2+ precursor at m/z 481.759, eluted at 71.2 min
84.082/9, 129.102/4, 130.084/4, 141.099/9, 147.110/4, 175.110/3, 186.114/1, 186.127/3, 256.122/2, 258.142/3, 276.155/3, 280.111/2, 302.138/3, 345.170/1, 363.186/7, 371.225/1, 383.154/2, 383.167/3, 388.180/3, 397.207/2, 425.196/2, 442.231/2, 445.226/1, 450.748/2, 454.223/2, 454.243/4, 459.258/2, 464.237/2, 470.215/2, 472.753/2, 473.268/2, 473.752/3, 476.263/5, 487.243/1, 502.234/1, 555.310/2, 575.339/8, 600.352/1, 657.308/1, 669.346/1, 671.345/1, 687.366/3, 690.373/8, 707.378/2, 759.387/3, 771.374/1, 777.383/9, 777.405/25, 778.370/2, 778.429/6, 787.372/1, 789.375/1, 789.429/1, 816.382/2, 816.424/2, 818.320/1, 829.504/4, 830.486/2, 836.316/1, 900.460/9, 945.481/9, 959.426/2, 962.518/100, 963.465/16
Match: [Carbamidomethyl]-KSDVLSEK, probability 70%; or K[Carbamidomethyl]SDVLSEK, probability 20%
Taxon: Helicobacter pylori
Measured neutral mass: 961.503 Da
Peak labels (first sequence): {"y(1)": 147.110, "y(2)": 276.155, "y(3)": 363.186, "y(4)": 476.263, "y(5)": 575.339, "y(6)": 690.373, "y(7)": 777.405, "b(1)": 186.127, "b(3)": 388.180, "b(4)": 487.243, "b(6)": 687.366, "b(7)": 816.424, "y(1)-H2O": 129.102, "y(1)-NH3": 130.084, "y(2)-H2O": 258.142, "y(3)-H2O": 345.170, "y(7)-H2O": 759.387, "b(4)-NH3": 470.215, "b(6)-H2O": 669.346, "a(4)": 459.258, "parent-H2O++": 472.753, "parent": 962.518, "imm(K-NH3)": 84.082}

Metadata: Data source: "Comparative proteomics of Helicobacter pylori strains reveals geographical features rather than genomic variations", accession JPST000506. Sample conditions: organism: Helicobacter pylori. Protease used: trypsin.